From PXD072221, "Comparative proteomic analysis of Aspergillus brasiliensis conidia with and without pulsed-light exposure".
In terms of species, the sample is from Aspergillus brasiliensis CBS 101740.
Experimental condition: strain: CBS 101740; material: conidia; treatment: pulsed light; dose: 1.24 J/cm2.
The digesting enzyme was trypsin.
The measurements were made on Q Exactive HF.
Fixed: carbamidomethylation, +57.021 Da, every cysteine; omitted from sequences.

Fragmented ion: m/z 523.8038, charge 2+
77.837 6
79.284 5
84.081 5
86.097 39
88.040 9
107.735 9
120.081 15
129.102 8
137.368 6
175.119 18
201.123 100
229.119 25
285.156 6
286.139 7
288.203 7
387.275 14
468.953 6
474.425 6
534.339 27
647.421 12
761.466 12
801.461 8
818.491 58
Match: DLGNIFVLR
Confidence: 99%
Calculated mass: 1045.5920 Da; Precursor error: +1.0 ppm; Matched intensity: 88%; Cleavages seen: 7 of 8; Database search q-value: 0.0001; Protein: Rieske domain-containing protein (ASPBRDRAFT_200894, A0A1L9U4J5); Protein positions: 246-254; Order not fixed by the main ion series: D1-L2
Identified fragments: 86.097 [imm. L/I], 88.040 [a1], 120.081 [imm. F], 175.119 [y1], 201.123 [a2], 229.119 [b2], 285.156 [int. LGN], 286.139 [b3], 288.203 [y2], 387.275 [y3], 534.339 [y4], 647.421 [y5], 761.466 [y6], 801.461 [y7-NH3], 818.491 [y7]